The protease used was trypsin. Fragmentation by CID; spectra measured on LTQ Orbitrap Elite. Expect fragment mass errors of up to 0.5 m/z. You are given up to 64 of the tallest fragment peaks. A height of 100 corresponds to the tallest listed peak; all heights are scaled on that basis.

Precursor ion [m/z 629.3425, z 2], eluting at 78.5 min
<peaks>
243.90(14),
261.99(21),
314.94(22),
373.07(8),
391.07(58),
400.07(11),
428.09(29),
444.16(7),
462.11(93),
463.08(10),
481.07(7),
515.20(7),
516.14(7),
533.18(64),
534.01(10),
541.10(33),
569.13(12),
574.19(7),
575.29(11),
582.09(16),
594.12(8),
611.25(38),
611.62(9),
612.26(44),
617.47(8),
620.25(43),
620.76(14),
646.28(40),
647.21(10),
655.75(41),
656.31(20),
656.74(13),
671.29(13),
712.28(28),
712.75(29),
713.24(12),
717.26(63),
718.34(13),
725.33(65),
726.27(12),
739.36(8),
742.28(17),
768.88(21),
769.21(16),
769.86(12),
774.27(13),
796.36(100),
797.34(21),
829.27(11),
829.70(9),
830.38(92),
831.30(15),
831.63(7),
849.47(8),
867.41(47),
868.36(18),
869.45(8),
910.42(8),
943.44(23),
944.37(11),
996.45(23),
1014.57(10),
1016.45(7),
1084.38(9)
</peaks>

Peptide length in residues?
The peptide has 13 residues.

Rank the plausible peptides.
DGAAILALAAESR
Est. probability: 0.99

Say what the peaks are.
796.36 is b9 | 462.11 is y4 | 830.38 is y8 | 725.33 is b8 | 533.18 is y5 | 717.26 is y7 | 391.07 is y3 | 867.41 is b10 | 612.26 is b7 | 620.25 is parent-H2O²⁺ | 646.28 is y6 | 541.10 is b6 | 428.09 is b5 | 996.45 is b11 | 943.44 is y9 | 314.94 is b4 | 797.34 is b9+i | 261.99 is y2 | 868.36 is b10+i | 831.30 is y8+i | 243.90 is b3 | 718.34 is y7+i | 726.27 is b8+i | 944.37 is y9+i | 400.07 is a5 | 534.01 is y5+i | 647.21 is y6+i | 463.08 is y4+i | 1014.57 is y10 | 373.07 is y3-H2O | 849.47 is b10-H2O | 515.20 is y5-H2O | 444.16 is y4-H2O